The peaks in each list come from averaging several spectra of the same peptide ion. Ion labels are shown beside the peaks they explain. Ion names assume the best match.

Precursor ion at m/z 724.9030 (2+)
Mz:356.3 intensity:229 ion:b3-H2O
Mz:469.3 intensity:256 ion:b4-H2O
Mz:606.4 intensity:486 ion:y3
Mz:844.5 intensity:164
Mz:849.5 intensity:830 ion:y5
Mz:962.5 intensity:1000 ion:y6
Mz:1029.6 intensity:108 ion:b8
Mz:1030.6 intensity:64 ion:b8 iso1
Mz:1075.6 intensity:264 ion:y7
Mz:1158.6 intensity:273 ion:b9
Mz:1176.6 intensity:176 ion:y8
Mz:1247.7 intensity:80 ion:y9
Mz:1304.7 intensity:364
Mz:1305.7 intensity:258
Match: [+144.1021]-GATILNEWEK[+144.1021] [high]
PTMs: an iTRAQ 4-plex tag on the N-terminus and an iTRAQ 4-plex tag on K10
Molecular formula: C60[13C]6H105N15[15N]2O19
Theoretical neutral mass: 1447.7915 Da
Bond coverage: 8 of 9
From protein: Ferredoxin-dependent glutamate synthase 1, chloroplastic/mitochondrial (GLU1, Q9ZNZ7)
Residues: 1577-1586
Organism: Arabidopsis thaliana
Residues whose order the peaks leave open: N6-E7

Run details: The biological material was derived from Arabidopsis thaliana. Peptide fragmentation: CID. The fragment scans are low resolution (about ±0.5 m/z).